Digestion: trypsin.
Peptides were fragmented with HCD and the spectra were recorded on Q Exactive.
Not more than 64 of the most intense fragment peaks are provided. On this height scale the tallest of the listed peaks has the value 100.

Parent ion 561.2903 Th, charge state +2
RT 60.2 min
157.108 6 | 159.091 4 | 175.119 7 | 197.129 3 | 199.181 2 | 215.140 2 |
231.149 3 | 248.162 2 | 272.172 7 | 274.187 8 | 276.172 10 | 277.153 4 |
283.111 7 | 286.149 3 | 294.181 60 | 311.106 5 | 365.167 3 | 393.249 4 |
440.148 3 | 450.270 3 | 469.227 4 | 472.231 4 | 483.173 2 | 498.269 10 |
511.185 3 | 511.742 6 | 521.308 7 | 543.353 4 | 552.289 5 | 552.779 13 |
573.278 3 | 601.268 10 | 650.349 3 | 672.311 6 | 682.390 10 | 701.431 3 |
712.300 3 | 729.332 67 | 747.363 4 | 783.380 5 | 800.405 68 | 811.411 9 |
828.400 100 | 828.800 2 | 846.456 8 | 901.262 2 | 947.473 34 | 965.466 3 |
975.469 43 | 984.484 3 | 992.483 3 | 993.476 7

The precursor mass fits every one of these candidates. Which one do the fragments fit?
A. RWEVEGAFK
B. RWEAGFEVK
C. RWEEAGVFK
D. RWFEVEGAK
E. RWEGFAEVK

C

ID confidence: 99%
Peak annotations:
y2 +FK: 294.181
y3 +V: 393.249
y4 +G: 450.270
y5 +A: 521.308
y6 +E: 650.349
y8 +WE: 965.466
b3 +RWE: 472.231
b4 +E: 601.268
b5 +A: 672.311
b6 +G: 729.332
b6²⁺: 365.167
b7 +V: 828.400
b8 +F: 975.469
y2-H2O: 276.172
y2-NH3: 277.153
y8-H2O: 947.473
b6-NH3: 712.300
a4: 573.278
a7: 800.405
precursor-H2O²⁺: 552.289
precursor-NH3²⁺: 552.779
imm. W: 159.091